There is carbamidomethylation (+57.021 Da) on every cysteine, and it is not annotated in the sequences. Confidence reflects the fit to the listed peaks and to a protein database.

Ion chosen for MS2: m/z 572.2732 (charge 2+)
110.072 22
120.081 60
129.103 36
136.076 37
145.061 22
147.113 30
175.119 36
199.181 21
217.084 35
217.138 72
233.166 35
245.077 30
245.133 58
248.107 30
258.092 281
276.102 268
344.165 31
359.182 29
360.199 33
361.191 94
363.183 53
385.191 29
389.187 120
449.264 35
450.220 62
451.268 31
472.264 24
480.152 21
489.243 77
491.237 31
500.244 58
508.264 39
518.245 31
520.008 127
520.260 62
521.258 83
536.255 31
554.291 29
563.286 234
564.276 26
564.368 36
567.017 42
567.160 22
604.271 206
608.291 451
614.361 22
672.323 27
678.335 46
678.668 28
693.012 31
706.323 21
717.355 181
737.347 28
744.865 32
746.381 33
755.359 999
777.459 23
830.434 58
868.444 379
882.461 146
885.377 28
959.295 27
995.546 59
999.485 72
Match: GSMLFSASTDK, probability 99%
Modifications: none | Elemental formula: C48H78N12O18S | Monoisotopic mass: 1142.5278 Da | Backbone bonds with an ion: 7 of 10 | Measured neutral mass: 1142.532 Da
Explained peaks:
110.072 22 none
120.081 60 Imm-F
129.103 36 y1-H2O
136.076 37 none
145.061 22 b2
147.113 30 y1
175.119 36 none
199.181 21 none
217.084 35 int. TD
217.138 72 int. ML-CO
233.166 35 none
245.077 30 none
245.133 58 int. ML
248.107 30 a3
258.092 281 b3-H2O
276.102 268 b3
344.165 31 none
359.182 29 none
360.199 33 none
361.191 94 a4
363.183 53 none
385.191 29 none
389.187 120 b4
449.264 35 none
450.220 62 y4
451.268 31 none
472.264 24 none
480.152 21 none
489.243 77 none
491.237 31 y9-H2O^2
500.244 58 y9^2
508.264 39 none
518.245 31 b5-H2O
520.008 127 none
520.260 62 none
521.258 83 y5
536.255 31 b5
554.291 29 none
563.286 234 none
564.276 26 none
564.368 36 none
567.017 42 none
567.160 22 none
604.271 206 none
608.291 451 y6
614.361 22 none
672.323 27 none
678.335 46 none
678.668 28 none
693.012 31 none
706.323 21 none
717.355 181 none
737.347 28 y7-H2O
744.865 32 none
746.381 33 none
755.359 999 y7
777.459 23 none
830.434 58 none
868.444 379 y8
882.461 146 none
885.377 28 none
959.295 27 none
995.546 59 none
999.485 72 y9

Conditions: Sample origin: Homo sapiens. Fragmentation = HCD.